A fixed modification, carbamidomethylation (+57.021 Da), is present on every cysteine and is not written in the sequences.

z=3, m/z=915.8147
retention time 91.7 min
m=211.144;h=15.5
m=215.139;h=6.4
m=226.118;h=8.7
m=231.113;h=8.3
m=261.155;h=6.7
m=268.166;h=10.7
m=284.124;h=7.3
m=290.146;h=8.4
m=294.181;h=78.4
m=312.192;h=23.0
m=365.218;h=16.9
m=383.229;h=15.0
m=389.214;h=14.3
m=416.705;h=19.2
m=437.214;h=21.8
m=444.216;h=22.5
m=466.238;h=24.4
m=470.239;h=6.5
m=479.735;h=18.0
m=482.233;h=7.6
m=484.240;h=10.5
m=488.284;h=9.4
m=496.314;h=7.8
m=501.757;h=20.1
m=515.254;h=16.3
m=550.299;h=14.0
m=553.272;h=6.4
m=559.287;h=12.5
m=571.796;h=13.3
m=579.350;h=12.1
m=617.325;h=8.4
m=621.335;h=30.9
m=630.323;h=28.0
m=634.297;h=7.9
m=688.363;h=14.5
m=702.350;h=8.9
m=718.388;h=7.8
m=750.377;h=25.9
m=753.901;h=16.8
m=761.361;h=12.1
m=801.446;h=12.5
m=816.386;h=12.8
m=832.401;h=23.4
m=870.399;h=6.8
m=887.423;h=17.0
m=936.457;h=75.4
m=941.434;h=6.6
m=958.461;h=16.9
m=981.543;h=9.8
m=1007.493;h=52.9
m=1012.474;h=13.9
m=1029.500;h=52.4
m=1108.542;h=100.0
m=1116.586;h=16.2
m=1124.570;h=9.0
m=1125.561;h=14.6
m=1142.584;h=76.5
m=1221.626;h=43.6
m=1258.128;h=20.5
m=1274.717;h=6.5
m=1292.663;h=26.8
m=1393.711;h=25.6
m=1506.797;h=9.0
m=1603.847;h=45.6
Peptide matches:
- PASLDFANAAALPLTAITAWEALFDR, probability 99%
Modified residues: none
Monoisotopic mass: 2744.4174 Da
Error: +1.8 ppm
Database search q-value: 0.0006
Protein: Zinc-type alcohol dehydrogenase-like protein (H16_B1699, Q0K0J0)
Position in protein: 114-139
Taxon: Cupriavidus necator
Precursor neutral mass: 2744.422 Da
Residues whose order the peaks leave open: P1-D5, F6-A7, D25-R26
Peak labels:
ion	m/z
y9	1108.54
internal PLT-H2O	294.18
b12	1142.58
y7	936.46
y8	1007.49
b11	1029.50
y14	1603.85
y10	1221.63
y5	621.34
y11	1292.66
y6	750.38
y12	1393.71
internal PLT	312.19
y3	437.21
b9	887.42
b10	958.46
y13++	753.90
internal LP	211.14
internal PLTA	383.23
b12-NH3	1125.56
y4	550.30
b11-NH3	1012.47
b8	816.39
b5	484.24
y13	1506.80
b12-H2O	1124.57
b7	702.35
y2	290.15
internal PLTAI	496.31
b9-NH3	870.40
b10-NH3	941.43
internal LT	215.14

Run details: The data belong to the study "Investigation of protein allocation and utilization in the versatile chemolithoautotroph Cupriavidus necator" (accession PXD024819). The sample was prepared from Cupriavidus necator H16. Sample details: strain: H16 (DSM 428); genome: GCA_000009285.2; material: whole cells; setting: chemostat steady state; medium: minimal medium, ammonium limitation (fructose carbon source); dilution rate: 0.20 per hour. Digestion: trypsin. Fragmentation was carried out by HCD, with Q Exactive HF as the instrument.